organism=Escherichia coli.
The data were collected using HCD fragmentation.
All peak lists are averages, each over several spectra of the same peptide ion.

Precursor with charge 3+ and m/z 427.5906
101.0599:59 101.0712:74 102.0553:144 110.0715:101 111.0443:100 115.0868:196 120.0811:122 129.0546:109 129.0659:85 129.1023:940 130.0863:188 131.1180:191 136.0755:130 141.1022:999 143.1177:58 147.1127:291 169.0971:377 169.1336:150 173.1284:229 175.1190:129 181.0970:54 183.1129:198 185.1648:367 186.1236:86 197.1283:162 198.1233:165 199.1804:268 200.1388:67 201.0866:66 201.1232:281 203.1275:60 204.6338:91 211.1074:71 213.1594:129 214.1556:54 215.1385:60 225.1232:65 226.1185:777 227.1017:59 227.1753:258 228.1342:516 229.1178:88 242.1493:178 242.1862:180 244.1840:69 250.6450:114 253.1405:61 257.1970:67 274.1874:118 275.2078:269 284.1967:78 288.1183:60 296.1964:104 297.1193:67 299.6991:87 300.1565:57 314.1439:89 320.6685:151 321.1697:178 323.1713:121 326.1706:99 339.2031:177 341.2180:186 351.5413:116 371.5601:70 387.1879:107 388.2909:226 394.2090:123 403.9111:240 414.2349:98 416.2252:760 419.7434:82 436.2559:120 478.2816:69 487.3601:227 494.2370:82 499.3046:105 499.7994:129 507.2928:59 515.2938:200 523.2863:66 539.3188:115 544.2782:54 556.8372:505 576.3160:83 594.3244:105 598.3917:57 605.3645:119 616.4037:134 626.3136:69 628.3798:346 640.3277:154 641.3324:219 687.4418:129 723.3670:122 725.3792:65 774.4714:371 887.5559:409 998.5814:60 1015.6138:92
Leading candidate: APPQISAEVLKK
P(correct): 99%
Close rivals: none
Modified residues: none; Calculated monoisotopic mass: 1279.7500 Da; Explained intensity: 44%; Backbone bonds with an ion: 11 of 11; Protein match: Chaperone protein DnaK (dnaK, P0A6Y8); Protein positions: 111-122; Protein's organism: Escherichia coli; Order taken from the database: none
Ions assigned: 147.11 is y1 | 275.21 is y2 | 388.29 is y3 | 487.36 is y4 | 244.18 is y4++ | 616.40 is y5 | 687.44 is y6 | 774.47 is y7 | 887.56 is y8 | 1015.61 is y9 | 556.84 is y10++ | 371.56 is y10+++ | 605.36 is y11++ | 403.91 is y11+++ | 169.10 is b2 | 394.21 is b4 | 507.29 is b5 | 594.32 is b6 | 129.10 is y1-H2O | 130.09 is y1-NH3 | 257.20 is y2-H2O | 598.39 is y5-H2O | 299.70 is y5-H2O++ | 998.58 is y9-NH3 | 499.30 is y9-H2O++ | 499.80 is y9-NH3++ | 576.32 is b6-H2O | 141.10 is a2 | 288.12 is int SAE | 300.16 is int AEV | 323.17 is int PPQ | 339.20 is int PQI | 387.19 is int SAEV | 436.26 is int PPQI | 523.29 is int PPQIS | 626.31 is int PQISAE | 101.07 is immonium Q | 102.06 is immonium E